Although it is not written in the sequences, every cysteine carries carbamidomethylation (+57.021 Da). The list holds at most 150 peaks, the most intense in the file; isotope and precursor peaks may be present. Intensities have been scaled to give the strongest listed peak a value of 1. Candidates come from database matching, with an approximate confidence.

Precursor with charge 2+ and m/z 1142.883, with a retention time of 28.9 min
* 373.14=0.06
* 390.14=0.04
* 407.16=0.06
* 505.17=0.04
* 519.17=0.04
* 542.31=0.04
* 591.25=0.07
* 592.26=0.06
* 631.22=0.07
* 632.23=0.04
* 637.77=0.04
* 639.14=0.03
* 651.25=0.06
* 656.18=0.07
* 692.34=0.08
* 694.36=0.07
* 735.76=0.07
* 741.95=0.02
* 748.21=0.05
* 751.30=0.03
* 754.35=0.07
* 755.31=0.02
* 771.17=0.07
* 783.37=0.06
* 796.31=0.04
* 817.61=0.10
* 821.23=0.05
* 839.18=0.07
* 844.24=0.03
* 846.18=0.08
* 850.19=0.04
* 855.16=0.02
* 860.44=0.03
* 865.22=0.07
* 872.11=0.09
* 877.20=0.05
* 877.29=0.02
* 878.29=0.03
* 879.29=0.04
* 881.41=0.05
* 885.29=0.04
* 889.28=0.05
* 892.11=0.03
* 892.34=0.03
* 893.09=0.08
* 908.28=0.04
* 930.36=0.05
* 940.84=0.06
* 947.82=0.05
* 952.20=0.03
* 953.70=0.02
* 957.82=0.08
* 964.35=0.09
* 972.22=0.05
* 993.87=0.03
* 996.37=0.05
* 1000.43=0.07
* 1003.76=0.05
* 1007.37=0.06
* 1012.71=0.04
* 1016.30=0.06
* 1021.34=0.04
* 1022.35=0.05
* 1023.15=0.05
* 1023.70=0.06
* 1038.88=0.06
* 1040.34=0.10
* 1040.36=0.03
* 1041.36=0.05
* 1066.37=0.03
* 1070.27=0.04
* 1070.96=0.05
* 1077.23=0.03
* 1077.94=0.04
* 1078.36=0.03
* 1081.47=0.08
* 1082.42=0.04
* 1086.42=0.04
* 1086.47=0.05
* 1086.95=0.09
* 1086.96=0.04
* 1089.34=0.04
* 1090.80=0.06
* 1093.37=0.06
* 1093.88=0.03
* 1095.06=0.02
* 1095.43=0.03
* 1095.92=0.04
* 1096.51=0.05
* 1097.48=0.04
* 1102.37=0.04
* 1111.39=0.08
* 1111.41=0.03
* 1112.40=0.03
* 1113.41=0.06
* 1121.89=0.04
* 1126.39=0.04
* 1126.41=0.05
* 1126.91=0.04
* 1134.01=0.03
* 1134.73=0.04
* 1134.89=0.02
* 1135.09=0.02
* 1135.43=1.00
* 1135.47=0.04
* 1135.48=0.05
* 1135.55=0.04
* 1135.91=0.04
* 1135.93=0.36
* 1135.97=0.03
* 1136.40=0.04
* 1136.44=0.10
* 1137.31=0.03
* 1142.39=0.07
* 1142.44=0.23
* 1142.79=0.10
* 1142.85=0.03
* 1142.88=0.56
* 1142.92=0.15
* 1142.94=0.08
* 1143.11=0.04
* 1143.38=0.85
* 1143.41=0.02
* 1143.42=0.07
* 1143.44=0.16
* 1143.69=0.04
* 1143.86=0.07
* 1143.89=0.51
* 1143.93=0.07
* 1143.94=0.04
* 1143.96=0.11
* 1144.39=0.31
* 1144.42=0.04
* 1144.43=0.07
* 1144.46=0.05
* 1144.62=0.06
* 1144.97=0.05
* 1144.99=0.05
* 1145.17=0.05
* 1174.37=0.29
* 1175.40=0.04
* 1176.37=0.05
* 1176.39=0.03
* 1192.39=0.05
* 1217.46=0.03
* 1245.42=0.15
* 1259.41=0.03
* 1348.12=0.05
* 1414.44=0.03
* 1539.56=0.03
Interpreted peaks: 390.14 -> y2 +Y(+79.97)K, 505.17 -> y3 +D, 748.21 -> y4 +Y(+79.97), 1174.37 -> y8, 1245.42 -> y9 +A, 1021.34 -> y15^2+, 373.14 -> b3 +DQE, 631.22 -> b5 +EE, 877.29 -> b7 +MD, 1040.36 -> b8 +Y, 1111.39 -> b9 +A, 947.82 -> y14-H2O^2+, 1022.35 -> b8-H2O, 1093.37 -> b9-H2O, 1142.88 -> precursor^2+, 632.23 -> b5 M+1, 1112.40 -> b9 M+1
Candidates:
1) DQEEEMDYAPDDVY(+79.97)DY(+79.97)K: 99%
Modified residues: phosphorylation on Y14 and phosphorylation on Y16
Chemical formula: C91H127N19O44P2S
Cleavages seen: 9 of 16
Observed mass: 2283.751 Da
Order not shown by the fragments: D1-Q2, M6-D7, P10-V13, Y16-K17

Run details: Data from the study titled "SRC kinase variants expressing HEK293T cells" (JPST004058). Material from Homo sapiens was analysed. The proteins had been digested by trypsin.